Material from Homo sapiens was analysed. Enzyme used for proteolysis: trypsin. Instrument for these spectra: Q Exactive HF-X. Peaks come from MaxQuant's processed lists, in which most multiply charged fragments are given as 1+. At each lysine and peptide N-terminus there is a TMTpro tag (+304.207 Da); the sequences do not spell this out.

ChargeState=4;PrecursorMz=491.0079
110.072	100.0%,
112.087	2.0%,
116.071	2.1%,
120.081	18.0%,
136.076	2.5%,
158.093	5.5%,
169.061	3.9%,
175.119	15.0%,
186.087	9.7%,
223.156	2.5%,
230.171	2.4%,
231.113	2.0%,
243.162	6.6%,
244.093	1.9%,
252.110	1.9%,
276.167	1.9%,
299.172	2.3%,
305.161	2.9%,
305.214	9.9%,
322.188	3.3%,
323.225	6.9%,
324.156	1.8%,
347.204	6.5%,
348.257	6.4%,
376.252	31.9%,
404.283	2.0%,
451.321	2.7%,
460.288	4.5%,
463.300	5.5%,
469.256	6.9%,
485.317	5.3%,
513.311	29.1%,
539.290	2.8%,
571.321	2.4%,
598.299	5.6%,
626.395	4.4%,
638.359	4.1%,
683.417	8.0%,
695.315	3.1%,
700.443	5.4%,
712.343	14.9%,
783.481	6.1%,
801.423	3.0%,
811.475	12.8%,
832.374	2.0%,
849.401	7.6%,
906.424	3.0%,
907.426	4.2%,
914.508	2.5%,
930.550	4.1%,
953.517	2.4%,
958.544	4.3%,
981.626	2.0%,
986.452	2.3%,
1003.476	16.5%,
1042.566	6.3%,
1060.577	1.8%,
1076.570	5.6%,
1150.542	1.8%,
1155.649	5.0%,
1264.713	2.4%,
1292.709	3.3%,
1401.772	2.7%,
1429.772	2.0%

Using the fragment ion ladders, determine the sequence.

A precursor at m/z 491.0079 with charge 4+ means a neutral mass of 1960.002 Da.

y ions: C-terminus first, starting mass water plus a proton (19.018):
y1 175.119: +156.101 = R
y2 322.188: +147.069 = F
y3 469.256: +147.068 = F
y4 598.299: +129.043 = E
y5 712.343: +114.044 = N
y6 849.401: +137.058 = H
y7 906.424: +57.023 = G
y8 1003.476: +97.052 = P
y9 1150.542: +147.066 = F
Delta mass, final y ion to intact peptide (MH+): 810.47 = a gap of unknown composition

We read the b series from the N-terminus, starting from a proton (1.007):
b1 376.252: +375.245 = A with the terminal +304.21
b2 513.311: +137.059 = H
b3 626.395: +113.084 = L/I
b4 683.417: +57.022 = G
b5 811.475: +128.058 = Q
b6 958.544: +147.069 = F

Calculated mass 1960.003 Da; matched peptide AHLGQFPGHNEFFR. The masses do not tell L from I, so that choice is not read from the ladders.

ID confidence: 99%
Fragment ions:
ion	m/z
Imm-H	110.072
b1	376.252
b2	513.311
Imm-F	120.081
y8	1003.476
y1	175.119
y5	712.343
b5	811.475
whole tag	305.214
int(GQ)	186.087
b4	683.417
y6	849.401
y3	469.256
a1	348.257
a5	783.481
y4	598.299
y1-NH3	158.093
a2	485.317
b3	626.395
b6	958.544
a6	930.550
y2	322.188
y5-NH3	695.315
y7	906.424
y2-NH3	305.161
int(LGQ)	299.172
y8-NH3	986.452
y6-NH3	832.374
Imm-R-NH3	112.087
int(NE)	244.093
int(HN)	252.110
y9	1150.542